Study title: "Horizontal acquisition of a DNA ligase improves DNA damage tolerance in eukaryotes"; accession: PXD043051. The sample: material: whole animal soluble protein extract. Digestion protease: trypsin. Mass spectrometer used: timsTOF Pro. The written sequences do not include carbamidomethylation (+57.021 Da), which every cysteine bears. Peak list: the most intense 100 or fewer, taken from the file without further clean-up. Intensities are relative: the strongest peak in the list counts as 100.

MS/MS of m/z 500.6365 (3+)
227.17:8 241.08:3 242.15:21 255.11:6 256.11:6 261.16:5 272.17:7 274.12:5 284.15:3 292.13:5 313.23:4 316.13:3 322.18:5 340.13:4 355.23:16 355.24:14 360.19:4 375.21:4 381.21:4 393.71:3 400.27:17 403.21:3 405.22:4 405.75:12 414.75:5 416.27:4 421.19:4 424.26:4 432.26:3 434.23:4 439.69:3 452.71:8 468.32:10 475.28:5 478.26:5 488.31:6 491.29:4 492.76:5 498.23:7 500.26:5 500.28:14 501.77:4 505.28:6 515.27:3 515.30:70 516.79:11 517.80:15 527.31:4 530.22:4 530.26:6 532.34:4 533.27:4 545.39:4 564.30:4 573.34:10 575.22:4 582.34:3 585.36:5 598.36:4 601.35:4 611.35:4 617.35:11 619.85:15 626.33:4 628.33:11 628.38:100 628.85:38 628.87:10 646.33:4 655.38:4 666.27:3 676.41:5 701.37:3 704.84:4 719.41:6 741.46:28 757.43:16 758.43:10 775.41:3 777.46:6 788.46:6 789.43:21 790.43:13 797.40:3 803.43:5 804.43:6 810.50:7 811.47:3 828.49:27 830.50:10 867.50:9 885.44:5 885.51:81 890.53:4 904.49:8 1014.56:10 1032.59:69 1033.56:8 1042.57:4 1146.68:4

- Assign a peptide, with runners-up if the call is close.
  #1 LIQIFGSLLDRPK (99%)

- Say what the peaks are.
  400.27 = y3 | 515.30 = y4 | 628.38 = y5 | 741.46 = y6 | 828.49 = y7 | 414.75 = y7(2+) | 885.51 = y8 | 1032.59 = y9 | 516.79 = y9(2+) | 573.34 = y10(2+) | 227.17 = b2 | 355.24 = b3 | 468.32 = b4 | 628.87 = b11(2+) | 611.35 = y5-NH3 | 811.47 = y7-NH3 | 405.75 = y7-H2O(2+) | 867.50 = y8-H2O | 628.85 = y11-NH3(2+) | 598.36 = b5-NH3 | 655.38 = b6-NH3 | 242.15 = int IQ | 274.12 = int FGS-H2O | 292.13 = int FGS | 405.22 = int IFGS

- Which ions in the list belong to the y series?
  y3, y4, y5, y6, y7, y8, y9 and y10.

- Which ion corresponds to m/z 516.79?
  m/z 516.79 is identified as y9(2+), representing the last 9 residues (FGSLLDRPK), charge 2+.